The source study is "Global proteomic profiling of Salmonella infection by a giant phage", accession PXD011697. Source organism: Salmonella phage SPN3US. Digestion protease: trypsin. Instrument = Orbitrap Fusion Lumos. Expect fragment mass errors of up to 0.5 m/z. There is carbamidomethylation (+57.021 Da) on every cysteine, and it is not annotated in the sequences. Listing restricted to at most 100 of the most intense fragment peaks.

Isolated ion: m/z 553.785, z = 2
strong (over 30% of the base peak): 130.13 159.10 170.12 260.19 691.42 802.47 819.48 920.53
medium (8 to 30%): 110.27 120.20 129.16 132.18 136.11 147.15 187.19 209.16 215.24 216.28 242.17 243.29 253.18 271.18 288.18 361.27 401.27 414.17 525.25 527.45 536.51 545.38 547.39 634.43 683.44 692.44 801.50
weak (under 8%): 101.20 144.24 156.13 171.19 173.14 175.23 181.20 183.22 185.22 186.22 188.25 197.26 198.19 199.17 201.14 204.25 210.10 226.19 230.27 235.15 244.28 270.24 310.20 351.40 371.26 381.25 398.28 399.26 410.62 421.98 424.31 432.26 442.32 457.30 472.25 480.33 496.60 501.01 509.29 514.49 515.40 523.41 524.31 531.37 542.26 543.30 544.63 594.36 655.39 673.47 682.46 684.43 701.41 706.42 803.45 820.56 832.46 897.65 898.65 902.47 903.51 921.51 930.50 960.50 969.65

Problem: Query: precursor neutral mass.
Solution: 1105.555 Da, calculated as (m/z − 1.00728) × 2.

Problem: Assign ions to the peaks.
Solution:
- 147.15: y1 +K
- 361.27: y3 +TL
- 547.39: y4 +W
- 634.43: y5 +S
- 691.42: y6 +G
- 819.48: y7 +Q
- 920.53: y8 +T
- 288.18: b2 +WT
- 960.50: b8
- 129.16: y1-H2O
- 130.13: y1-NH3
- 242.17: y2-H2O
- 673.47: y6-H2O
- 801.50: y7-H2O
- 802.47: y7-NH3
- 401.27: y7-H2O++
- 902.47: y8-H2O
- 270.24: b2-H2O
- 271.18: b2-NH3
- 398.28: b3-H2O
- 399.26: b3-NH3
- 542.26: b5-H2O
- 543.30: b5-NH3
- 260.19: y2 or a2
- 692.44: y6 isotope
- 803.45: y7-NH3 isotope
- 820.56: y7 isotope
- 921.51: y8 isotope

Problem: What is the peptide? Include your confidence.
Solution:
  WTQGSWTLK - 0.99

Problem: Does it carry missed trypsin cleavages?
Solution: Zero missed sites.

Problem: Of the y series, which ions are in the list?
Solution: y1, y3, y4, y5, y6, y7 and y8.

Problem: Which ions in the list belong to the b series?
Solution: b2 and b8.

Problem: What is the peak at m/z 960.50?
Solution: You are looking at b8 at m/z 960.50, which corresponds to the first 8 residues (WTQGSWTL), charge 1+.